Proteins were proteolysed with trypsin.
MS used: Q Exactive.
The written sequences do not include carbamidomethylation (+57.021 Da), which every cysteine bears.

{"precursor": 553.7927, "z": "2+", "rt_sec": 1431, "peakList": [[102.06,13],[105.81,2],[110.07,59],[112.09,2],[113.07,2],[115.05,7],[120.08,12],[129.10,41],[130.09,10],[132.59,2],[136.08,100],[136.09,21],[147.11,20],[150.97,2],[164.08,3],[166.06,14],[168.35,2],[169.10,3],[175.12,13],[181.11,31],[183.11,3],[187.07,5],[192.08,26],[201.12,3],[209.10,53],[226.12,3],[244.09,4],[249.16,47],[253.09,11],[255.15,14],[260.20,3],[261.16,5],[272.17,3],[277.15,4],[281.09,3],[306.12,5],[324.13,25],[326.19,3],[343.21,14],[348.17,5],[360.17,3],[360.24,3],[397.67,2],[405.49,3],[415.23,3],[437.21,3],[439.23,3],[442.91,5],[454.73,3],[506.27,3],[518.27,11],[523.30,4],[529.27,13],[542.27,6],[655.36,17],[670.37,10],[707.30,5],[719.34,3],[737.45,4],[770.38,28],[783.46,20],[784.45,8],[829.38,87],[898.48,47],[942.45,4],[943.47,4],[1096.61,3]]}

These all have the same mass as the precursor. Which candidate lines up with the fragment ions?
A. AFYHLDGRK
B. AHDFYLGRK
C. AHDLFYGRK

Option C, AHDLFYGRK. Matched b and y fragment ions: 3 for A, 7 for B and 10 for C.

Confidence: confident
Peak annotations: 110.07 imm(H), 112.09 imm(R-NH3), 120.08 imm(F), 129.10 y1-H2O, 130.09 y1-NH3, 136.08 imm(Y), 147.11 y1, 181.11 a2, 209.10 b2, 253.09 internal-HD, 306.12 b3-H2O, 324.13 b3, 343.21 y3-NH3, 360.24 y3, 437.21 b4, 506.27 y4-NH3, 518.27 y8²⁺, 523.30 y4, 670.37 y5, 783.46 y6, 898.48 y7, 942.45 b8-H2O